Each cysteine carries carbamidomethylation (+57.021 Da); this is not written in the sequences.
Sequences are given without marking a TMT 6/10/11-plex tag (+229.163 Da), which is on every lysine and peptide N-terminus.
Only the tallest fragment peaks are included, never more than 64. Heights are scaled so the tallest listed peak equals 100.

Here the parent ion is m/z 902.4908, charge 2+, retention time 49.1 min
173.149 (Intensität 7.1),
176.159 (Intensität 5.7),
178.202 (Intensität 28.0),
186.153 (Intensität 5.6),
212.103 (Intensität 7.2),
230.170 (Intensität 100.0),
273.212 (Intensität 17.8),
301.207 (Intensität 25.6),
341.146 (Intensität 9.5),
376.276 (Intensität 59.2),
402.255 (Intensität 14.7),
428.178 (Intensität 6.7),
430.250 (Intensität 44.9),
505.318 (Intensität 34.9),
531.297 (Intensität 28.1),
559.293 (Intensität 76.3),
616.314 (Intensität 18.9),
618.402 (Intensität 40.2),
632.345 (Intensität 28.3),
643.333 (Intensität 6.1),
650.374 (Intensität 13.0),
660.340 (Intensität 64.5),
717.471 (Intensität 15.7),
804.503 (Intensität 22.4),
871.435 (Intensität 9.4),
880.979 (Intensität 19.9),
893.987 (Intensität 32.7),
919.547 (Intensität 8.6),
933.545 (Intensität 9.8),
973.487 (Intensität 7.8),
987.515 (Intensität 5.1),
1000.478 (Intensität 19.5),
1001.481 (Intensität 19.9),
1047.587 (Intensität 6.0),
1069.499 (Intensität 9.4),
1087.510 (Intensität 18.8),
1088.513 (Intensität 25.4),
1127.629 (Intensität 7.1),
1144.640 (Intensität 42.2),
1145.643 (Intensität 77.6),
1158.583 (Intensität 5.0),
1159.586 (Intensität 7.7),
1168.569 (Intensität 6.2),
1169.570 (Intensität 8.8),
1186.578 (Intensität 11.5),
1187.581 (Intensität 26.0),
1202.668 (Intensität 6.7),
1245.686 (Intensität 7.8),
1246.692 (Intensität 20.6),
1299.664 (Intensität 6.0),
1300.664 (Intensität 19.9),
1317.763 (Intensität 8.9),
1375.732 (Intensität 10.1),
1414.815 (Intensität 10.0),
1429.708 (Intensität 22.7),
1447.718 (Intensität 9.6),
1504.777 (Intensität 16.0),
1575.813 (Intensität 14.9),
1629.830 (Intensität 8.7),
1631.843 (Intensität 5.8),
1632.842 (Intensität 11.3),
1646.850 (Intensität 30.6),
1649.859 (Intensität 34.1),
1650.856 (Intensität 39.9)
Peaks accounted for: y1 (376.276), y2 (505.318), y3 (618.402), y4 (717.471), y5 (804.503), y6 (933.545), y7 (1047.587), y8 (1144.640), y9 (1245.686), b1 (301.207), b2 (430.250), b3 (559.293), b4 (660.340), b6 (871.435), b7 (1000.478), b8 (1087.510), b9 (1186.578), b10 (1299.664), b8-H2O (1069.499), b9-H2O (1168.569), a1 (273.212), a2 (402.255), a3 (531.297), a4 (632.345), a9 (1158.583), internal PN (212.103), internal PNE (341.146), internal PNES (428.178), intact tag (230.170), b7 13C (1001.481), b8 13C (1088.513), b9-H2O 13C (1169.570)
Assignment: AEETPNESVLEK
Match confidence: 99%
Mods: only the fixed ones | Calculated monoisotopic mass: 1802.9668 Da | Precursor error: +0.2 ppm | Matched intensity: 59% | Cleavages seen: 11 of 11 | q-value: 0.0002 | Protein: Nuclear autoantigenic sperm protein (Nasp, Q99MD9) | Protein positions: 476-487 | Taxon: Mus musculus | Measured neutral mass: 1802.967 Da | Order taken from the database: none

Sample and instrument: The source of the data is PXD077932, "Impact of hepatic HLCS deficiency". The material is from Mus musculus. Conditions of this sample: run type: fraction series; material: liver; genotype: Hlcs floxed; time: 24 h fasted; tmt mix: eGFP-injected control and iCre-injected Hlcs liver knockout; fraction: 24. Proteolytic enzyme: trypsin. MS instrument: Orbitrap Fusion Lumos | fragmentation: HCD.